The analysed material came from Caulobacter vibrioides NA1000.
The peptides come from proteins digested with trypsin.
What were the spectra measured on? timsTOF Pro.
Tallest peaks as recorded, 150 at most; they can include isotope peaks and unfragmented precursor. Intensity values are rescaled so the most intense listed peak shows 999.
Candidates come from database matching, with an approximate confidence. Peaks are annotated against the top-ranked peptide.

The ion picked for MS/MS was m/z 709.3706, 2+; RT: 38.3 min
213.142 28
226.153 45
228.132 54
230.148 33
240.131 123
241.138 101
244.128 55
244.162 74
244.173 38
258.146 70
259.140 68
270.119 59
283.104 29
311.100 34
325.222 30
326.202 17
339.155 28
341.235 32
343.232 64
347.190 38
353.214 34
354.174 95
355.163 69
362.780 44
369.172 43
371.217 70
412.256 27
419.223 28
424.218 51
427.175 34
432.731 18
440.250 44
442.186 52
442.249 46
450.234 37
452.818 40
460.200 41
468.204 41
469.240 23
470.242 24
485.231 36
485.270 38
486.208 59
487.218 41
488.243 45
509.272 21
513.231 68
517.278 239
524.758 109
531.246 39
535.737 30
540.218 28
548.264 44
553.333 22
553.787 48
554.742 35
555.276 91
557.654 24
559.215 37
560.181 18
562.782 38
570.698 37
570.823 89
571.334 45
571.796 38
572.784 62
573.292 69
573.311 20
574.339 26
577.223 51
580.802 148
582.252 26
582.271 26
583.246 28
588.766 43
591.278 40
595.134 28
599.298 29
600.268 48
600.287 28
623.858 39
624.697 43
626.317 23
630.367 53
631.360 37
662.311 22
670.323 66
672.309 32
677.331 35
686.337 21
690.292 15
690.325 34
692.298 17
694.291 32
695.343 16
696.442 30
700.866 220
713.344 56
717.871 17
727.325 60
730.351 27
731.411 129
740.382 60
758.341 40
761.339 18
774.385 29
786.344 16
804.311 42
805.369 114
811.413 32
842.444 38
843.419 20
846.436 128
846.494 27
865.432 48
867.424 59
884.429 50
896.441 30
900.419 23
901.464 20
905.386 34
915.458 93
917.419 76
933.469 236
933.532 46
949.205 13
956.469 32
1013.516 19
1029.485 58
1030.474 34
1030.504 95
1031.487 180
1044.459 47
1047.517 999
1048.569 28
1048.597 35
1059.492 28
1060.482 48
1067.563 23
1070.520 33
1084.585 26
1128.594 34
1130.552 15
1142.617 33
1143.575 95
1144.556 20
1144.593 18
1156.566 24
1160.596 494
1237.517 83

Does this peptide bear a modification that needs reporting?
Yes; carbamidomethylation on C10.

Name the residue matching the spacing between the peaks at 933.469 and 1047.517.
Difference 114.048, in line with asparagine (N) (residue mass 114.043).

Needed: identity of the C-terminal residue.
Lysine, written K.

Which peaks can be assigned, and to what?
1047.517 = y9, 1160.596 = y10, 517.278 = y4, 933.469 = y8, 700.866 = precursor-NH3^2, 580.802 = y10^2, 731.411 = y6, 846.436 = y7, 240.131 = b3-H2O, 1143.575 = y10-NH3, 915.458 = y8-H2O, 555.276 = b6-NH3, 244.162 = y2, 258.146 = b3, 228.132 = internal IN, 630.367 = y5, 884.429 = b9-NH3, 1044.459 = b10-NH3, 226.153 = y2-H2O, 485.270 = b5, 571.796 = y10-H2O^2, 353.214 = b4-H2O, 1030.474 = y9-NH3, 230.148 = a3, 1156.566 = b11-H2O, 901.464 = b9

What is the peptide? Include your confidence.
GSLINSDTLC(cam)IPK
Confidence in the match: confident, 99%

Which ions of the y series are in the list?
y2, y4, y5, y6, y7, y8, y9 and y10.

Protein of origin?
Putrescine-binding periplasmic protein (CCNA_03239, A0A0H3CBV6), residues 271 to 283.

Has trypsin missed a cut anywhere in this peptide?
None were missed.